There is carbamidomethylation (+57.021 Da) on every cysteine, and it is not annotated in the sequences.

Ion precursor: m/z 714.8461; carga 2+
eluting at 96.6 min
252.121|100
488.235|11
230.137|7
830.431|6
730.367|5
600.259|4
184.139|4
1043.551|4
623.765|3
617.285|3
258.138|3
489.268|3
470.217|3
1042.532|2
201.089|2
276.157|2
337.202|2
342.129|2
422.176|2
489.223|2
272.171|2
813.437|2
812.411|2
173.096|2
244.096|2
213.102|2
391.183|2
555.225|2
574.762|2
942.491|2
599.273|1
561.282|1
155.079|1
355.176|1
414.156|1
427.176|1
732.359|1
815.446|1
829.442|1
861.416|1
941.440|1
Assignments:
- 276.16: y2
- 391.18: y3
- 488.24: y4
- 617.29: y5
- 730.37: y6
- 829.44: y7
- 1042.53: y10
- 201.09: b2
- 600.26: b7
- 812.41: b9
- 941.44: b10
- 470.22: y4-H2O
- 599.27: y5-H2O
- 342.13: int EPD
Interpretation: AEGEGGVVIEPDEK
Est. probability: 0.99
Runners-up: nothing close
Calculated mass: 1427.6780 Da; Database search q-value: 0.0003; Precursor neutral mass: 1427.678 Da

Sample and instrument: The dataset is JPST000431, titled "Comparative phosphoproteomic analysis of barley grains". The sample: organism: Hordeum vulgare; material: seed embryo; extract: phosphopeptide enrichment (HAMMOC). The digest was prepared with trypsin. The spectra were recorded on TripleTOF 5600.